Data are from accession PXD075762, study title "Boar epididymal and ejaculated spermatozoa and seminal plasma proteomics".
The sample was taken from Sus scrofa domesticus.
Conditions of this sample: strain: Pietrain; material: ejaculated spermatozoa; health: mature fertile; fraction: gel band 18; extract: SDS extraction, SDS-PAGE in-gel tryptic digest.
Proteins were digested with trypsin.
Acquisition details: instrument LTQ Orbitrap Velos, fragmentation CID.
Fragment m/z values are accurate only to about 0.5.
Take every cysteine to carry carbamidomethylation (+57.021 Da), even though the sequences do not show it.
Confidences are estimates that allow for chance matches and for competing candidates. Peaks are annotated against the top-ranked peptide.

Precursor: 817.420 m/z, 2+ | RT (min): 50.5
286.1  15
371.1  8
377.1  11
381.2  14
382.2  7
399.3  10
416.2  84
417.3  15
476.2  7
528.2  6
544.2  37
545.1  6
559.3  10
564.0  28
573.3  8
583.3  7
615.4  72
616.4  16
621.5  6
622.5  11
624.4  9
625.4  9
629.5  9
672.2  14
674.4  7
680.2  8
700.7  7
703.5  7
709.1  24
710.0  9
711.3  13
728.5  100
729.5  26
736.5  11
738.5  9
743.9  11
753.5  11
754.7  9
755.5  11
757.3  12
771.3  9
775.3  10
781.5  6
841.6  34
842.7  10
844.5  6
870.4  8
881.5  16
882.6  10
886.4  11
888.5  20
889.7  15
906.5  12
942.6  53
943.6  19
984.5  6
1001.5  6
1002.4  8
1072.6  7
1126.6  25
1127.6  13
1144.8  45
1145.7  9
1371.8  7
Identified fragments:
377.1: b3
399.3: y4-NH3
416.2: y4
417.3: y4 isotope
544.2: y5
545.1: y5 isotope
564.0: y10-H2O 2+
615.4: y6
616.4: y6 isotope
629.5: y11 2+
674.4: b5-H2O
728.5: y7
729.5: y7 isotope
775.3: b6-H2O
841.6: y8
842.7: y8 isotope
888.5: b7-H2O
906.5: b7
942.6: y9
943.6: y9 isotope
1001.5: b8-H2O
1072.6: b9-H2O
1144.8: y10
1145.7: y10 isotope
Sequence: TDCIW(ox)TILAKPGSR (high, 90%)
Mods: oxidation on W5 | Explained intensity: 61% | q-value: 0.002 | Order not fixed by the main ion series: T1-C3, P11-R14